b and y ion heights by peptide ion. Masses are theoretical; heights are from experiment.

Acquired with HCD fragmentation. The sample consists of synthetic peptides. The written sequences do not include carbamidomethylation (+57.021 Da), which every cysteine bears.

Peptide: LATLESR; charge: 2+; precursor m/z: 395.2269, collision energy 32
(175.119 0.100) "y1"
(185.128 0.280) "b2"
(252.642 0.040) "y4^2"
(262.151 0.420) "y2"
(286.176 0.050) "b3"
(391.194 0.380) "y3"
(504.278 0.300) "y4"
(605.325 1.000) "y5"
(676.362 0.540) "y6"

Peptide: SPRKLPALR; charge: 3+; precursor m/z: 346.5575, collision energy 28
(175.119 0.270) "y1"
(228.650 0.370) "y4^2"
(235.148 0.030) "b4^2"
(288.203 0.080) "y2"
(291.690 0.270) "b5^2"
(341.193 0.080) "b3"
(359.240 0.230) "y3"
(456.293 1.000) "y4"
(469.288 0.370) "b4"
(475.817 0.070) "y8^2"
(569.377 0.050) "y5"
(582.372 0.120) "b5"

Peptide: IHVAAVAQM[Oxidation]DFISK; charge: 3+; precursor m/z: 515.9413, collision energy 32
(147.113 0.250) "y1"
(234.145 0.430) "y2"
(251.150 0.330) "b2"
(331.703 0.040) "b7^2"
(347.229 0.140) "y3"
(350.219 0.200) "b3"
(395.732 0.030) "b8^2"
(421.256 0.180) "b4"
(442.713 0.020) "y7^2"
(492.293 1.000) "b5"
(494.297 0.170) "y4"
(591.361 0.900) "b6"
(609.324 0.290) "y5"
(662.398 0.230) "b7"
(756.360 0.430) "y6"
(790.457 0.080) "b8"
(884.418 0.150) "y7"
(955.455 0.110) "y8"

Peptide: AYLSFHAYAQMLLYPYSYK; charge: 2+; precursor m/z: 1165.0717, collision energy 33
(147.113 0.050) "y1"
(235.108 0.130) "b2"
(310.176 0.130) "y2"
(348.192 0.030) "b3"
(397.208 0.280) "y3"
(435.224 0.030) "b4"
(560.271 0.050) "y4"
(576.777 0.030) "b10^2"
(642.298 0.040) "b11^2"
(657.324 1.000) "y5"
(719.351 0.280) "b6"
(790.388 0.280) "b7"
(820.388 0.380) "y6"
(874.429 0.060) "y14^2"
(933.472 0.040) "y7"
(953.452 0.160) "b8"
(1024.489 0.100) "b9"
(1152.547 0.170) "b10"
(1283.588 0.170) "b11"
(1305.655 0.040) "y10"
(1396.672 0.070) "b12"
(1610.792 0.040) "y13"

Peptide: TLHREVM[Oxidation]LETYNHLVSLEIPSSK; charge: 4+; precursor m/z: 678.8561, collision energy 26
(147.113 0.054) "y1"
(215.139 0.089) "b2"
(352.198 0.036) "b3"
(368.709 0.054) "b6^2"
(418.230 0.375) "y4"
(442.226 0.232) "b7^2"
(498.768 0.054) "b8^2"
(531.314 0.125) "y5"
(547.600 0.964) "b13^3"
(563.290 0.143) "b9^2"
(585.294 0.696) "b14^3"
(605.346 0.054) "y11^2"
(613.814 0.089) "b10^2"
(618.317 0.268) "b15^3"
(647.328 0.125) "b16^3"
(660.356 0.125) "y6"
(728.037 0.036) "b18^3"
(752.367 0.322) "b12^2"
(773.440 0.054) "y7"
(787.742 0.125) "y20^3"
(794.422 0.232) "y14^2"
(820.896 0.250) "b13^2"
(833.428 1.000) "y21^3"
(858.944 0.089) "y15^2"
(860.472 0.518) "y8"
(915.486 0.179) "y16^2"
(926.972 0.036) "b15^2"
(959.541 0.661) "y9"
(970.488 0.089) "b16^2"
(1072.625 0.054) "y10"
(1091.552 0.161) "b18^2"
(1148.094 0.036) "b19^2"

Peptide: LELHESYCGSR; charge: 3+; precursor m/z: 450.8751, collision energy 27
(175.119 0.150) "y1"
(240.105 0.150) "y4^2"
(243.134 0.340) "b2"
(247.142 0.020) "b4^2"
(262.151 0.100) "y2"
(311.663 0.040) "b5^2"
(319.172 0.890) "y3"
(321.637 0.060) "y5^2"
(355.179 0.060) "b6^2"
(436.711 0.030) "b7^2"
(479.203 0.930) "y4"
(493.277 0.070) "b4"
(498.204 1.000) "y8^2"
(554.746 0.840) "y9^2"
(619.267 0.830) "y10^2"
(642.266 0.260) "y5"
(709.352 0.280) "b6"
(858.341 0.610) "y7"
(872.415 0.110) "b7"
(995.400 0.040) "y8"